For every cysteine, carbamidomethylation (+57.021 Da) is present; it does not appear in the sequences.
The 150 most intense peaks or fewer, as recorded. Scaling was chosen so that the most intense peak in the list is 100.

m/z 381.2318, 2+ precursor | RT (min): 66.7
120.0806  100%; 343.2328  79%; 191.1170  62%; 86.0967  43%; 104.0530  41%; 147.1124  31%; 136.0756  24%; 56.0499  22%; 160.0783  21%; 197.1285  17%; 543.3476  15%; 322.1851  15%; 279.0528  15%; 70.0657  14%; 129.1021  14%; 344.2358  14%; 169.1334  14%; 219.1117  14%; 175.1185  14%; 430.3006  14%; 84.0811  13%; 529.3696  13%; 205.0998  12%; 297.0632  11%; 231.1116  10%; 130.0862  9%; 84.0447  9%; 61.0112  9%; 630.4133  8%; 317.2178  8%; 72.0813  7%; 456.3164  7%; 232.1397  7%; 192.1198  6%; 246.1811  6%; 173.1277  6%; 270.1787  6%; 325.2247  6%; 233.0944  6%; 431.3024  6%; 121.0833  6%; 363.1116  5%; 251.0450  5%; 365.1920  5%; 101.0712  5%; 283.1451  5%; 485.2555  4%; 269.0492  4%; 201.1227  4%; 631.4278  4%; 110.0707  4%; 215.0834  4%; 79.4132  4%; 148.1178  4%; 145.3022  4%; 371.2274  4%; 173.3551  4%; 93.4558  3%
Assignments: 147.1124 -> y1, 246.1811 -> y2, 343.2328 -> y3, 456.3164 -> y4, 543.3476 -> y5, 219.1117 -> b2, 129.1021 -> y1-18, 130.0862 -> y1-17, 325.2247 -> y3-18, 191.1170 -> a2, 169.1334 -> internal-PV-28, 173.1277 -> internal-SI-28, 197.1285 -> internal-PV, 201.1227 -> internal-SI, 70.0657 -> immonium P, 72.0813 -> immonium V, 84.0811 -> immonium K-17, 86.0967 -> immonium L/I, 120.0806 -> immonium F, 121.0833 -> immonium F M+1, 148.1178 -> y1 M+1, 192.1198 -> a2 M+1, 344.2358 -> y3 M+1
Ranking: {"AFSIPVK": "98%"}
PTMs: none; Elemental formula: C37H60N8O9; Calculated monoisotopic mass: 760.4483 Da; Error: +0.9 ppm; Intensity explained: 60%; Backbone bonds with an ion: 5 of 6; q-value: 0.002; Source protein: serine-type D-Ala-D-Ala carboxypeptidase (BATR1942_18660, A0ABM5M3G3); Protein positions: 343-349; Organism: Bacillus atrophaeus; Residues whose order the peaks leave open: A1-F2
Probably mixed in: MTVLGIK/2 at m/z 381.23, with 233.0944 -> b2, 317.2178 -> y3, 430.3006 -> y4, 529.3696 -> y5, 630.4133 -> y6

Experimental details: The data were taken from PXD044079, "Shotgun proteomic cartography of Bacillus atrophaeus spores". Derived from Bacillus atrophaeus ATCC 9372. Sample details: strain: ATCC 9372; material: spores; extract: SDS-PAGE single band, trypsin digest. Proteolytic enzyme: trypsin. Run on Q Exactive HF.